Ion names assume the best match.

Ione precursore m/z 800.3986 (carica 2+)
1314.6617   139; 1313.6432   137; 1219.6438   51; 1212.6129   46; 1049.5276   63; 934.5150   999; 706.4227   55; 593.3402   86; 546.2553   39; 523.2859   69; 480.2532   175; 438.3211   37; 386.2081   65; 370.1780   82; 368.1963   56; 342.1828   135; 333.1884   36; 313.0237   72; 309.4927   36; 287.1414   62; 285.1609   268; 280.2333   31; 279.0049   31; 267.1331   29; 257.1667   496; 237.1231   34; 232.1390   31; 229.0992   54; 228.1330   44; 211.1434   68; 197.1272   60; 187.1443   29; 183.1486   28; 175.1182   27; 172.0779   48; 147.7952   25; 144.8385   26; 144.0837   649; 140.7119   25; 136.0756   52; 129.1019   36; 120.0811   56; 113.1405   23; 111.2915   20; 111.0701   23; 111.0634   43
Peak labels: 175.1182 [y1], 232.1390 [y2], 333.1884 [y3], 480.2532 [y4], 593.3402 [y5], 706.4227 [y6], 934.5150 [y8], 1049.5276 [y9], 1212.6129 [y10], 1313.6432 [y11], 287.1414 [b2], 370.1780 [b3-H2O], 229.0992 [int. PM], 342.1828 [int. PML], 120.0811 [Imm-F], 136.0756 [Imm-Y]
Candidates, best first:
1. (+42.01)-MLTYDPMLLFTGR - 99%
Modified residues: acetylation on the N-terminus; Elemental formula: C73H114N16O20S2; Calculated monoisotopic mass: 1598.7837 Da; Source protein: All-trans-retinol dehydrogenase [NAD(+)] ADH7 (ADH7, P40394); Species: Homo sapiens; Residues the ladder does not order: M1-L2, P6-M7

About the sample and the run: The sample was obtained from Homo sapiens. The proteins underwent trypsin digestion. Fragmentation type: HCD.